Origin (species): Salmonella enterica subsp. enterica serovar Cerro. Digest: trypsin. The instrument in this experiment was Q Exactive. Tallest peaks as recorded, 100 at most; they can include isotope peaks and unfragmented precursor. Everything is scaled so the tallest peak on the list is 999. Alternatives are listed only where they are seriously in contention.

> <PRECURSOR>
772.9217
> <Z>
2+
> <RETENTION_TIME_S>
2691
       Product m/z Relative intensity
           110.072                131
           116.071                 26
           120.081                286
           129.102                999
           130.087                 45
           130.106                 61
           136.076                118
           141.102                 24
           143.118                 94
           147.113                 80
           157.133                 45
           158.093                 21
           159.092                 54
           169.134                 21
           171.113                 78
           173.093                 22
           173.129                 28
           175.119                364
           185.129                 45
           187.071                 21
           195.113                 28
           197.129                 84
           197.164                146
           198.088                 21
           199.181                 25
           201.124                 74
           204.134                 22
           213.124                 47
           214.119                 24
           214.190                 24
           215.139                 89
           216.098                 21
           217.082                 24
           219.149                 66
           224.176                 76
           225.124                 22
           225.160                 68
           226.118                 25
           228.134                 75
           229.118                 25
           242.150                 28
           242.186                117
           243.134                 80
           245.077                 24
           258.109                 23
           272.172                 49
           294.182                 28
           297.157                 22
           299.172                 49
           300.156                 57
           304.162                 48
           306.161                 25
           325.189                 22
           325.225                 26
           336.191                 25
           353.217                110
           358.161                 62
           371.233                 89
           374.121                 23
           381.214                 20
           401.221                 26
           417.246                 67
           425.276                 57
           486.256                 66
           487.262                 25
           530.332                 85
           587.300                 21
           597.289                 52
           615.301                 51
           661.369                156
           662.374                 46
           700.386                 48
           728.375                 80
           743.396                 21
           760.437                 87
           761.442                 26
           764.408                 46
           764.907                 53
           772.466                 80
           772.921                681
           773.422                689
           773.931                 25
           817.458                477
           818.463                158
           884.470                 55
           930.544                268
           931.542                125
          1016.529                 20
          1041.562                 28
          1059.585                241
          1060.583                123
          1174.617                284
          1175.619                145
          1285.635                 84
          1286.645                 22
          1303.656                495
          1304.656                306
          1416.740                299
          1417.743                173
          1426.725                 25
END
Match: KLEDELGVMLLER (prob. 99%)
PTMs: none
Molecular formula: C67H117N17O22S
Theoretical neutral mass: 1543.8280 Da
Bonds covered: 12 of 12
Neutral mass: 1543.829 Da
Assigned peaks:
143.118 → internal-LG-28
158.093 → y_1-17
171.113 → internal-LG
175.119 → y_1
214.190 → a_2
215.139 → internal-LE-28
217.082 → internal-ED-28
224.176 → b_2-18
225.124 → internal-LE-18
225.160 → b_2-17
242.186 → b_2
243.134 → internal-LE
245.077 → internal-ED
300.156 → internal-ELG
304.162 → y_2
353.217 → b_3-18
358.161 → internal-LED
371.233 → b_3
374.121 → internal-EDE
401.221 → internal-LGVM
417.246 → y_3
486.256 → b_4
487.262 → internal-MLLE
530.332 → y_4
587.300 → a_5
597.289 → b_5-18
615.301 → b_5
661.369 → y_5
662.374 → y_5 isotope
700.386 → a_6
728.375 → b_6
760.437 → y_6
761.442 → y_6 isotope
764.408 → precursor-17^2+
764.907 → precursor-17^2+ isotope
772.921 → precursor^2+
773.422 → precursor^2+ isotope
773.931 → precursor^2+ 2nd isotope
817.458 → y_7
818.463 → y_7 isotope
884.470 → b_8
930.544 → y_8
931.542 → y_8 isotope
1041.562 → y_9-18
1059.585 → y_9
1060.583 → y_9 isotope
1174.617 → y_10
1175.619 → y_10 isotope
1285.635 → y_11-18
1286.645 → y_11-18 isotope
1303.656 → y_11
1304.656 → y_11 isotope
1416.740 → y_12
1417.743 → y_12 isotope